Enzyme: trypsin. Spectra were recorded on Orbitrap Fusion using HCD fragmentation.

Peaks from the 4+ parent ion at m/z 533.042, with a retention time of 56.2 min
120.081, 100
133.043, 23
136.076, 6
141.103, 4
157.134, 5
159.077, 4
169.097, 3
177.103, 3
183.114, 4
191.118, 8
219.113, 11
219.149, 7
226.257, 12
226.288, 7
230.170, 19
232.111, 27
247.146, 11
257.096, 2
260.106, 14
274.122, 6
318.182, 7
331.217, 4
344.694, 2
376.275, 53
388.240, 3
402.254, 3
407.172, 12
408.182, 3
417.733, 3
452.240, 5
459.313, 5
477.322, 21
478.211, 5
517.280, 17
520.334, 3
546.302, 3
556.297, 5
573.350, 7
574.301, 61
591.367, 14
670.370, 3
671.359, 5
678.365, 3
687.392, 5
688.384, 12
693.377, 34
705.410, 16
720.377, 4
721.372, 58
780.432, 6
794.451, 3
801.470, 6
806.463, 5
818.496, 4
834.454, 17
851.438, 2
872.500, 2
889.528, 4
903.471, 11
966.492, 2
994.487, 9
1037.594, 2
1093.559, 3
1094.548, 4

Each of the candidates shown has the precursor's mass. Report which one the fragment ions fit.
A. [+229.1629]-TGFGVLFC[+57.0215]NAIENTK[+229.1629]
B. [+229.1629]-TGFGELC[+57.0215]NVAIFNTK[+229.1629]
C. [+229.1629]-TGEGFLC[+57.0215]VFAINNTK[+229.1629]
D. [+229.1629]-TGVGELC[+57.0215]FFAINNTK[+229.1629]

C = [+229.1629]-TGEGFLC[+57.0215]VFAINNTK[+229.1629].

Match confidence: 99%
What each peak is: immonium F 120.081; b4 574.301; b5 721.372; y1 376.275; a5 693.377; int(C[+57.0215]V-CO) 232.111; immonium C(cam) 133.043; y2 477.322; tag ion 230.170; b6 834.454; b3 517.280; y4 705.410; y3 591.367; int(C[+57.0215]V) 260.106; int(C[+57.0215]VF) 407.172; y4-NH3 688.384; int(FA) 219.113; int(VF) 247.146; b7 994.487; int(FA-CO) 191.118; int(VF-CO) 219.149; y3-H2O 573.350; int(GFL) 318.182; int(LC[+57.0215]) 274.122; y5-NH3 801.470; a6 806.463; y2-H2O 459.313; y4-H2O 687.392; int(GFLC[+57.0215]) 478.211; b4-H2O 556.297; b1 331.217; y5 818.496; y6 889.528; b8 1093.559; b2 388.240; y6-NH3 872.500; a7 966.492; y4-NH3^2 344.694